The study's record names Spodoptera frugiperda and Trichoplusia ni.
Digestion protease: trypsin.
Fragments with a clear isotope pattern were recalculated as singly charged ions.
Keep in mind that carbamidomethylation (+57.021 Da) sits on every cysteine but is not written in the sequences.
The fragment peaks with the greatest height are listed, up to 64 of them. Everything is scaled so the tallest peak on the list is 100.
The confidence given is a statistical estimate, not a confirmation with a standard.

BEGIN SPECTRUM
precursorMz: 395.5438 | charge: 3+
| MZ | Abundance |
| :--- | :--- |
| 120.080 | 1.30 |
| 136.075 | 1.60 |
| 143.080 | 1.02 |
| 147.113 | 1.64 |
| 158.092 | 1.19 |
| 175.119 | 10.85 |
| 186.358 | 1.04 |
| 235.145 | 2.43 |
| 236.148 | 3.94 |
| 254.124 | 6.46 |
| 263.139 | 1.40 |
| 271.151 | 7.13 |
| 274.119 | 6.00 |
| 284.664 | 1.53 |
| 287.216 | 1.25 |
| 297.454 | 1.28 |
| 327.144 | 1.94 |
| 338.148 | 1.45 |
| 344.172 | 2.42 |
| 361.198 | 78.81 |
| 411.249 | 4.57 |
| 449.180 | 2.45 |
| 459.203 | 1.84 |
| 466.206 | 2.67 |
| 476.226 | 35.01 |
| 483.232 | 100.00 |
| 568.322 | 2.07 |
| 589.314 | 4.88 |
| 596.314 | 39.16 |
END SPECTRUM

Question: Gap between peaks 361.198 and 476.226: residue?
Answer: That is a gap of 115.028, so it matches aspartate (D) (residue mass 115.027).

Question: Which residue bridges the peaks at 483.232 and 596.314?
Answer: The residue matching the gap of 113.082 is leucine or isoleucine (L/I), residue mass 113.084.

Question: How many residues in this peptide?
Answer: 9 residues.

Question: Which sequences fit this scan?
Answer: NRPDLIDWR (secure)

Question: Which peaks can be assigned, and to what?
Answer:
483.232	b4
361.198	y2
596.314	b5
476.226	y3
175.119	y1
271.151	b2
254.124	b2-NH3
589.314	y4
466.206	b4-NH3
344.172	y2-NH3
568.322	a5
459.203	y3-NH3
158.092	y1-NH3

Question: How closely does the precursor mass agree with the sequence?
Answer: From the calculated m/z, 395.5439, an error of -0.2 ppm follows.

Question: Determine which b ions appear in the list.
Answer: b2, b4 and b5.